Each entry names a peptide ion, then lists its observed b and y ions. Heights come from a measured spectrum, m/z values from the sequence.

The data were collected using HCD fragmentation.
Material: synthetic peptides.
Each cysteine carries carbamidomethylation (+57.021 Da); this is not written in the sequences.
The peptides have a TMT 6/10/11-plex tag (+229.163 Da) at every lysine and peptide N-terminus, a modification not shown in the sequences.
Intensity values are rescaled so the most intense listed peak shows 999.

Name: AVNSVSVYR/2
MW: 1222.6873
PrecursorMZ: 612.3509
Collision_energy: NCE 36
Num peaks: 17
175.119 999 y1
301.207 689 b1
312.179 20 y5²⁺
338.182 160 y2
400.276 310 b2
437.251 70 y3
514.319 270 b3
524.283 100 y4
601.351 500 b4
623.351 60 y5
700.419 250 b5
710.383 90 y6
787.451 509 b6
824.426 200 y7
886.520 140 b7
923.495 230 y8
1049.583 130 b8

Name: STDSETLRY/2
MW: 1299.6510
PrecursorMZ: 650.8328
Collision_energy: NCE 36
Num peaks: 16
182.081 120 y1
317.202 160 b1
338.182 110 y2
418.250 90 b2
451.266 50 y3
533.277 999 b3
552.314 230 y4
560.296 290 b8²⁺
620.309 320 b4
681.357 40 y5
749.352 809 b5
768.389 919 y6
850.399 679 b6
883.416 300 y7
963.483 300 b7
984.463 230 y8

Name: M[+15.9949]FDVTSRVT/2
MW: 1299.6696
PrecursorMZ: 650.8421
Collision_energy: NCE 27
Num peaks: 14
219.134 40 y2
377.206 140 b1
462.267 60 y4
541.779 509 b7²⁺
563.315 50 y5
591.313 260 b8²⁺
639.301 569 b3
662.383 999 y6
738.369 170 b4
777.410 80 y7
839.417 150 b5
924.479 200 y8
926.449 80 b6
1082.550 120 b7

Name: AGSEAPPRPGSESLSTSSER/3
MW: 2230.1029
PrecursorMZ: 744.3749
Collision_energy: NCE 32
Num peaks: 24
175.119 420 y1
301.207 90 b1
358.229 50 b2
445.261 50 b3
498.277 579 b8²⁺
574.303 679 b4
575.314 140 b10²⁺
618.789 130 y12²⁺
645.341 529 b5
683.352 150 b12²⁺
726.868 130 b13²⁺
783.410 140 b14²⁺
793.892 200 y15²⁺
826.926 160 b15²⁺
829.411 999 y16²⁺
866.421 150 y8
877.450 110 b16²⁺
893.932 60 y17²⁺
920.966 110 b17²⁺
937.448 50 y18²⁺
964.482 60 b18²⁺
965.959 190 y19²⁺
1029.003 350 b19²⁺
1236.570 240 y12

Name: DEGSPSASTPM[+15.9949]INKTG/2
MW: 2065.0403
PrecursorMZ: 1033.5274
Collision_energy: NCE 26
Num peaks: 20
345.197 315 b1
474.240 410 b2
531.261 164 b3
534.345 137 y3
618.293 999 b4
648.388 301 y4
724.884 164 y12²⁺
802.378 110 b6
873.415 287 b7
945.488 588 b14²⁺
960.447 178 b8
996.011 657 b15²⁺
1005.560 862 y7
1061.495 712 b9
1106.608 150 y8
1193.640 192 y9
1264.677 123 y10
1418.667 123 b12
1448.762 410 y12
1592.815 150 y14

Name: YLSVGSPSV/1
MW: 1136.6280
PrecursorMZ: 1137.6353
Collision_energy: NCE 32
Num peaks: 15
205.118 20 y2
302.171 240 y3
389.203 30 y4
393.234 609 b1
446.225 10 y5
506.318 619 b2
545.293 20 y6
593.350 999 b3
632.325 20 y7
692.418 490 b4
745.409 20 y8
749.440 649 b5
836.472 809 b6
933.524 10 b7
1020.556 70 b8

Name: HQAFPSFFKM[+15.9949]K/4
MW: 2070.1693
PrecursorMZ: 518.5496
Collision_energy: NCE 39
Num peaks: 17
184.118 40 b1²⁺
248.147 999 b2²⁺
283.666 609 b3²⁺
357.200 40 b4²⁺
367.229 500 b1
376.276 80 y1
440.788 70 y3²⁺
453.602 40 y7³⁺
495.288 350 b2
514.322 110 y4²⁺
523.311 30 y2
566.325 470 b3
587.857 100 y5²⁺
631.373 150 y6²⁺
679.899 290 y7²⁺
713.393 120 b4
753.433 10 y8²⁺

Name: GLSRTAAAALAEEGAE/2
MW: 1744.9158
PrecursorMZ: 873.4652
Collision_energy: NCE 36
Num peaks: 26
148.060 450 y1
219.098 220 y2
276.119 80 y3
287.192 70 b1
400.276 50 b2
405.162 70 y4
479.288 200 b8²⁺
487.308 20 b3
514.806 639 b9²⁺
534.204 20 y5
571.348 879 b10²⁺
605.241 20 y6
606.867 839 b11²⁺
643.409 30 b4
671.388 999 b12²⁺
735.909 629 b13²⁺
764.420 669 b14²⁺
799.939 160 b15²⁺
815.494 20 b6
886.531 40 b7
957.568 60 b8
1028.605 130 b9
1141.689 90 b10
1212.726 70 b11
1341.769 50 b12
1470.811 10 b13

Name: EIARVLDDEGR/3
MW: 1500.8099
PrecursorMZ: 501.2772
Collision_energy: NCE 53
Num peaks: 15
175.119 490 y1
232.140 659 y2
350.221 180 b4²⁺
359.213 999 b1
361.183 649 y3
399.755 30 b5²⁺
456.297 20 b6²⁺
472.297 519 b2
476.210 230 y4
513.811 90 b7²⁺
543.334 250 b3
571.324 50 b8²⁺
591.237 90 y5
704.321 80 y6
803.389 50 y7

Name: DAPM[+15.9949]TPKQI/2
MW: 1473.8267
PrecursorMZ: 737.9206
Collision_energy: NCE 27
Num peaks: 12
345.197 799 b1
416.234 999 b2
530.307 190 y7²⁺
565.826 90 y8²⁺
608.344 230 b7²⁺
660.322 70 b4
672.373 549 b8²⁺
714.471 569 y4
761.370 340 b5
815.519 150 y5
1059.607 500 y7
1130.644 360 y8